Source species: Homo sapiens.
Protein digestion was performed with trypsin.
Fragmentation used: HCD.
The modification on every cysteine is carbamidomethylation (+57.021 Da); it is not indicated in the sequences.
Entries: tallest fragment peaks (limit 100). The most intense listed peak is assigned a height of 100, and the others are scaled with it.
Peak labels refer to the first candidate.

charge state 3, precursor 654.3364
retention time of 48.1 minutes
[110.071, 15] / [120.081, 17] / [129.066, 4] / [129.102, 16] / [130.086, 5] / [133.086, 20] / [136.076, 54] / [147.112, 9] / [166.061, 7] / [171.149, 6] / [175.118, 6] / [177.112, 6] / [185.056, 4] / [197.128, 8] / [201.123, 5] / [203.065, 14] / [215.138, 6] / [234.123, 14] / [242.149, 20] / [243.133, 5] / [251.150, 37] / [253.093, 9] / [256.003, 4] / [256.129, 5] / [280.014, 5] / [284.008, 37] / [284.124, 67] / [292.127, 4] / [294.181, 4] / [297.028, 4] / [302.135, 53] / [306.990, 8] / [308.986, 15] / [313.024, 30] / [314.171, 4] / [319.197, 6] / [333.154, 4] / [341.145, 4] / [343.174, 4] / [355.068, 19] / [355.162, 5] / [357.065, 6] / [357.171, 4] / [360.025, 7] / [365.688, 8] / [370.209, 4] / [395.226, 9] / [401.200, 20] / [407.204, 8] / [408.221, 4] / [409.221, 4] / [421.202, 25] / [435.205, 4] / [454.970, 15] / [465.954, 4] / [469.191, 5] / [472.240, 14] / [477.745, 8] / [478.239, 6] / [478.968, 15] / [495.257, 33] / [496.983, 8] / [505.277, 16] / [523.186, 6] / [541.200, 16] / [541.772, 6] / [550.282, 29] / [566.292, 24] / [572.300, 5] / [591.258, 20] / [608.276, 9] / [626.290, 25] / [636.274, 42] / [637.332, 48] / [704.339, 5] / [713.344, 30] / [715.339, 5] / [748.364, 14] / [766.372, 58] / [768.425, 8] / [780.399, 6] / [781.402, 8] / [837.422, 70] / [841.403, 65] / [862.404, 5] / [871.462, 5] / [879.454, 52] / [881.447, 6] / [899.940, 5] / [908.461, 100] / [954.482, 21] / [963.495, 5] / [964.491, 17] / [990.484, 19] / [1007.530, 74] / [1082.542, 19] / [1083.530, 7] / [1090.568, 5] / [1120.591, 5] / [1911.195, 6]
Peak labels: 110.071 immonium H, 120.081 immonium F, 129.102 y1-H2O, 130.086 y1-NH3, 136.076 immonium Y, 147.112 y1, 215.138 internal LQ[+0.9840]-CO, 242.149 internal QL, 243.133 internal LQ[+0.9840], 251.150 b2, 292.127 internal YQ, 294.181 y2, 314.171 internal LQ[+0.9840]A, 357.171 b6++, 370.209 internal QLQ, 408.221 y3, 421.202 b7++, 477.745 b8++, 495.257 y4, 541.772 b9++, 550.282 b5, 566.292 y5, 591.258 internal PMAYQ, 637.332 y6, 704.339 internal PMAYQL, 713.344 b6, 748.364 y7-H2O, 766.372 y7, 841.403 b7, 879.454 y8, 954.482 b8, 990.484 y9-NH3, 1007.530 y9, 1082.542 b9, 1120.591 y10
Assignment: IHPMAYQLQLQ[+0.9840]AASNFK
Probability: 0.99
Alternative assignments: none found
PTMs: deamidation on Q11 | Elemental formula: C89H137N23O25S | Precursor mass error: -0.2 ppm | Explained intensity: 46% | Bond coverage: 13 of 16 | Source protein: Casein kinase II subunit beta (CSNK2B, P67870) | Measured neutral mass: 1959.987 Da | Order not fixed by the main ion series: I1-H2, P3-A5